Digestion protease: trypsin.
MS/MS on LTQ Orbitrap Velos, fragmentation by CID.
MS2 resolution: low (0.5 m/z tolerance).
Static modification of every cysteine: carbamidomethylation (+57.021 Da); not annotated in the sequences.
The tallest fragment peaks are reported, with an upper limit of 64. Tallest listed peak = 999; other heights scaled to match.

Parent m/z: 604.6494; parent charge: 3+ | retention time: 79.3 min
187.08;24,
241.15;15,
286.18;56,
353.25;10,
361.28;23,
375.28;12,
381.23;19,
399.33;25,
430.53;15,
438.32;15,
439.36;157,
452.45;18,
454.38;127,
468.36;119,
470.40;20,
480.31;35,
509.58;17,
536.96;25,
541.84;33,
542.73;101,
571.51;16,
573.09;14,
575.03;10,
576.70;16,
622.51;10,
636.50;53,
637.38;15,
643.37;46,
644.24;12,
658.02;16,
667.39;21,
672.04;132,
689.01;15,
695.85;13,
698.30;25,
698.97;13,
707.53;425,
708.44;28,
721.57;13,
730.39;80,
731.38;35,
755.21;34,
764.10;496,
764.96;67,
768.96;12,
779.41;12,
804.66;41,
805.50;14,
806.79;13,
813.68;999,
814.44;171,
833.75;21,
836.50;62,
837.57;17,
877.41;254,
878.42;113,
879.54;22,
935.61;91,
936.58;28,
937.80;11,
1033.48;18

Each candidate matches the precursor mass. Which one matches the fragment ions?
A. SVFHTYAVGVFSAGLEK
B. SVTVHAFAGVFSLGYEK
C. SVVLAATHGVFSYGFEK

Answer: C, SVVLAATHGVFSYGFEK. Matched ions (b and y): 7 for A, 5 for B and 23 for C.

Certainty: 99%
Fragment matches: y_4 = 480.31; y_5 = 643.37; y_6 = 730.39; y_7 = 877.41; y_7^2 = 439.36; y_11^2 = 636.50; y_12^2 = 672.04; y_13^2 = 707.53; y_14^2 = 764.10; y_15^2 = 813.68; y_15^3 = 542.73; b_2 = 187.08; b_3 = 286.18; b_4 = 399.33; b_5 = 470.40; b_9 = 836.50; b_10 = 935.61; b_10^2 = 468.36; b_11^2 = 541.84; b_16^2 = 833.75; y_5 isotope = 644.24; y_6 isotope = 731.38; b_9 isotope = 837.57; y_7 isotope = 878.42; b_10 isotope = 936.58